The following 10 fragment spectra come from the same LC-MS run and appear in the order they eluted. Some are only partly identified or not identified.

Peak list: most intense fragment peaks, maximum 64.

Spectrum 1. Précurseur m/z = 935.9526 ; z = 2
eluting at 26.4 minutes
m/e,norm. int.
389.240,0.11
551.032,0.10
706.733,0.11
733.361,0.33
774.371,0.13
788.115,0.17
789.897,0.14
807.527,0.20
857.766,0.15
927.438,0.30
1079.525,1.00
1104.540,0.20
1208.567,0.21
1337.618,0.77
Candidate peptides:
  EYLKEEPYTAEEIEK [90%]
Assignments: 389.240: y3, 1079.525: y9, 1208.567: y10, 1337.618: y11, 733.361: y12 2+, 789.897: y13 2+, 774.371: b6-H2O, 927.438: precursor-NH3 2+

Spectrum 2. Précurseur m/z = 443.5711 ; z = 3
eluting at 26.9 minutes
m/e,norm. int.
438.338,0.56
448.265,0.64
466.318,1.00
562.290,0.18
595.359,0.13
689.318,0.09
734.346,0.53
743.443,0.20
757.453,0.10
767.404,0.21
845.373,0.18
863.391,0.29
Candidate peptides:
  RLPVEGDNPFGK [90%]
Assignments: 562.290: y5, 734.346: y7, 863.391: y8, 466.318: b4, 595.359: b5, 767.404: b7, 845.373: y8-H2O

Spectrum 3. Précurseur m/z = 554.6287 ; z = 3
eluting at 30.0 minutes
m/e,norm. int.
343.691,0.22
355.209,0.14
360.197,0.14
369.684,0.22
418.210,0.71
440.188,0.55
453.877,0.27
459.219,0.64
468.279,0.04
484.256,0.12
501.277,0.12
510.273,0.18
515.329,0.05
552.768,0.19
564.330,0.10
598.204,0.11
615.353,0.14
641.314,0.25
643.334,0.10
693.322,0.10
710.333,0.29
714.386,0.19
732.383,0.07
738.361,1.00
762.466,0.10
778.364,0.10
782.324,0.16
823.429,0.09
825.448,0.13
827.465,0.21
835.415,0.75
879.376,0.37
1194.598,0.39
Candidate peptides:
  IPEKPYVPPMTSFR [90%]
Assignments: 641.314: y5, 738.361: y6, 369.684: y6 2+, 835.415: y7, 418.210: y7 2+, 1194.598: y10, 468.279: b4, 827.465: b7, 714.386: internal-PEKPYV

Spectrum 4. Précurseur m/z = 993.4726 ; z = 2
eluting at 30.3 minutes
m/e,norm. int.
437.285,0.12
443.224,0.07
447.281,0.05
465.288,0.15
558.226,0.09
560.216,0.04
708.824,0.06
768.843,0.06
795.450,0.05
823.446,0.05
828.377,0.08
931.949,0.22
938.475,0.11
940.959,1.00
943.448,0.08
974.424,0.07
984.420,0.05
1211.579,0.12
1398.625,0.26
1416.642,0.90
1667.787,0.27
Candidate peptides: unidentified

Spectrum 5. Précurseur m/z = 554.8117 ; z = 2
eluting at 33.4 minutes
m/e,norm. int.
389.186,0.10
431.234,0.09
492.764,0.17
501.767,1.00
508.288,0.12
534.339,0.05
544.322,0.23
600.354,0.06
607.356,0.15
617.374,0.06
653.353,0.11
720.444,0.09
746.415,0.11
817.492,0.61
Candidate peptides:
  QYPLVYLGR [99%]
Assignments: 508.288: y4, 607.356: y5, 720.444: y6, 817.492: y7, 389.186: b3

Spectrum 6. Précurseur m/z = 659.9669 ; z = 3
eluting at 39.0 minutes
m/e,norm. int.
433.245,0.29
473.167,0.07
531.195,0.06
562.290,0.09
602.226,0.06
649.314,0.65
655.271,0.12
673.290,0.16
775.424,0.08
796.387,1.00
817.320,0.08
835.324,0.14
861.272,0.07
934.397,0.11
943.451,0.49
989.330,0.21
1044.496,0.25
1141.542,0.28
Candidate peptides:
  TVGGGDDAFNTFFSETGAGK [90%]
Assignments: 433.245: y5, 562.290: y6, 649.314: y7, 796.387: y8, 943.451: y9, 1044.496: y10, 673.290: b8, 934.397: b10, 1141.542: y11-NH3, 655.271: b8-H2O

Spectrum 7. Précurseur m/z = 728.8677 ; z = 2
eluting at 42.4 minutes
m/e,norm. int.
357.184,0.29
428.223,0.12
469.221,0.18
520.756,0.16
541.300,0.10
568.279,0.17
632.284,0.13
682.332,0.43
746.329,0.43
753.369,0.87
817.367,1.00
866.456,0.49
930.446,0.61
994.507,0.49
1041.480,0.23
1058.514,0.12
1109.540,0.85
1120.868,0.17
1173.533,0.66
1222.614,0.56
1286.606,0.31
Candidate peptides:
  AVLDQLANYFM(+15.99)R [99%]
Assignments: 469.221: y3, 632.284: y4, 746.329: y5, 817.367: y6, 930.446: y7, 1058.514: y8, 1173.533: y9, 1286.606: y10, 682.332: y5-CH4SO, 753.369: y6-CH4SO, 994.507: y8-CH4SO, 1041.480: y8-NH3, 1109.540: y9-CH4SO, 1222.614: y10-CH4SO

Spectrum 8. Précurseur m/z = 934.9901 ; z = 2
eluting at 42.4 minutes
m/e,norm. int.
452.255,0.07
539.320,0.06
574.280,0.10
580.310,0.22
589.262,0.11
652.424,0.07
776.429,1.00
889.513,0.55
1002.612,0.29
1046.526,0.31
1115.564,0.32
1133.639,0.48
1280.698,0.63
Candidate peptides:
  LAM(+15.99)QEFMILPVGAASFK [90%]
Assignments: 452.255: y4, 580.310: y6, 776.429: y8, 889.513: y9, 1002.612: y10, 1133.639: y11, 1280.698: y12, 589.262: b5

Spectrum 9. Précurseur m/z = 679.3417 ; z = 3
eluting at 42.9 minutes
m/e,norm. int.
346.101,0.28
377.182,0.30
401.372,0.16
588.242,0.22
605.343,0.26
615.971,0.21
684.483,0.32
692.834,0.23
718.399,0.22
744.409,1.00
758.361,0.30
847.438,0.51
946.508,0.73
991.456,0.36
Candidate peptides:
  QVM(+15.99)ETLTGDVVELTEDIK [60%]
Assignments: 718.399: y6, 847.438: y7, 946.508: y8, 991.456: b9, 588.242: b5-NH3

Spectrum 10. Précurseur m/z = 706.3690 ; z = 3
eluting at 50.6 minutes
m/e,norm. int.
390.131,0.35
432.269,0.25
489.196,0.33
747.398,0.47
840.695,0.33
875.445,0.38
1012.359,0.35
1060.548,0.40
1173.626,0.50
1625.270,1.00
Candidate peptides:
  (+42.01)-AM(+15.99)EVTQLLINAQSIDGTVR [90%]
Assignments: 747.398: y7, 875.445: y8, 1060.548: y10, 1173.626: y11, 390.131: b3, 489.196: b4

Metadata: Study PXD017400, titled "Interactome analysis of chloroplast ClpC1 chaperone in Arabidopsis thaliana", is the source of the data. organism=Arabidopsis thaliana. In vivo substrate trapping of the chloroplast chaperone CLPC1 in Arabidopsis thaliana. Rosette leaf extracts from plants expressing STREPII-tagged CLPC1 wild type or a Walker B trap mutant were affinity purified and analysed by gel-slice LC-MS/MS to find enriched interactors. Sample conditions: material: rosette leaf, StrepTactin affinity eluate. Enzyme: trypsin. Acquired on Q Exactive.